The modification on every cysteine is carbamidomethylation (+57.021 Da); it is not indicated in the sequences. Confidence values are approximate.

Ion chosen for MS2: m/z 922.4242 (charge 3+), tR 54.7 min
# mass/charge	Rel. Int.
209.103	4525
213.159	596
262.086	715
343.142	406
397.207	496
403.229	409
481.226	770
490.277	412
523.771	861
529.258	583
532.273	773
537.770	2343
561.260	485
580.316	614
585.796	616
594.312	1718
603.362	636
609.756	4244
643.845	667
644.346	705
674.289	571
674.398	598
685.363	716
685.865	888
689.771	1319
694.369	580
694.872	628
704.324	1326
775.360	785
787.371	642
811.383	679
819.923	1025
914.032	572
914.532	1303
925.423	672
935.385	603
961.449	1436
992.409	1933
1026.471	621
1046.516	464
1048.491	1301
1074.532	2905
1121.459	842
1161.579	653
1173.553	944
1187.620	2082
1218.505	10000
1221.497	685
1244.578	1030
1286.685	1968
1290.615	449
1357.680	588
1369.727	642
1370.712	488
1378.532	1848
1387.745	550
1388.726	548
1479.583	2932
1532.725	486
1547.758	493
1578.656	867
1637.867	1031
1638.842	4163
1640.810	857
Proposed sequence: NNQPHIEQILVTCPEGCAGDELDR [high, 99%]
Chemical formula: C113H181N35O42S2 | Calculated monoisotopic mass: 2764.2545 Da | Precursor error: -1.3 ppm | Share of listed intensity explained: 64% | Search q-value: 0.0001 | Taxon: Synechocystis sp. | Order taken from the database: N1-Q8, G19-D20, L22-R24
Peak assignments: 403.23 [y3]; 532.27 [y4]; 704.32 [y6]; 775.36 [y7]; 935.39 [y8]; 992.41 [y9]; 1121.46 [y10]; 1218.51 [y11]; 609.76 [y11++]; 1378.53 [y12]; 689.77 [y12++]; 1479.58 [y13]; 1578.66 [y14]; 961.45 [b8]; 481.23 [b8++]; 1074.53 [b9]; 537.77 [b9++]; 1187.62 [b10]; 594.31 [b10++]; 1286.69 [b11]; 643.85 [b11++]; 1387.75 [b12]; 694.37 [b12++]; 1547.76 [b13]; 529.26 [b9-NH3++]; 585.80 [b10-NH3++]; 1369.73 [b12-H2O]; 1370.71 [b12-NH3]; 685.36 [b12-H2O++]; 213.16 [int(LV)]; 262.09 [int(TC)]; 644.35 [b11++ isotope]; 685.87 [b12-H2O++ isotope]; 694.87 [b12++ isotope]

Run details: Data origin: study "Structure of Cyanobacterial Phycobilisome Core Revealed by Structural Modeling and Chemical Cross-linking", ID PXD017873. The sample was sourced from Synechocystis sp. PCC 6803 substr. GT-S. Recorded for this sample: treatment: BS3 chemical cross-linking. Digestion protease: trypsin. The mass spectrometer used for acquisition was Q Exactive HF.